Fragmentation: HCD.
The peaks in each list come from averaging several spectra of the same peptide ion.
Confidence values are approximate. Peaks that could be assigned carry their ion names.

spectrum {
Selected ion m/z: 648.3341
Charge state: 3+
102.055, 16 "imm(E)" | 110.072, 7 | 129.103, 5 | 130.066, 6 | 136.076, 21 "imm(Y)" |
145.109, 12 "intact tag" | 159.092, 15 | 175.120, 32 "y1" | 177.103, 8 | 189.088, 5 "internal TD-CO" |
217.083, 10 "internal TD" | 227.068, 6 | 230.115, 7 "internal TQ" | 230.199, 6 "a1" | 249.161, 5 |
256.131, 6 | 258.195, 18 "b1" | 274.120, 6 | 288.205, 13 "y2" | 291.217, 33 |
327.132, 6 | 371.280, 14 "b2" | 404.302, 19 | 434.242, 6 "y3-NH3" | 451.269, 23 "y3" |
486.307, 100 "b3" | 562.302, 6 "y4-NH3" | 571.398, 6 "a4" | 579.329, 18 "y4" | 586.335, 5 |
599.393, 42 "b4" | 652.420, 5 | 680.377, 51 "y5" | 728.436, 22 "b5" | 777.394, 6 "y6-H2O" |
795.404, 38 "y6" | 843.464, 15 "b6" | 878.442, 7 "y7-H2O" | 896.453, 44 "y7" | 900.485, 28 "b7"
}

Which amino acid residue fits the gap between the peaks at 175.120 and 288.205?
The difference is 113.085, which corresponds to leucine or isoleucine (L/I), residue mass 113.084.

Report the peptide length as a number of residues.
15 residues.

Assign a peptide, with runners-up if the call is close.
#1 [iTRAQ4plex]-LIDLEDGFTDTQYIR (prob. 0.99)

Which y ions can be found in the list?
y1, y2, y3, y4, y5, y6 and y7.

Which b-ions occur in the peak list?
b1, b2, b3, b4, b5, b6 and b7.

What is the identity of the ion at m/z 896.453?
The annotation at m/z 896.453 is y7, which stands for the last 7 residues (TDTQYIR), charge 1+.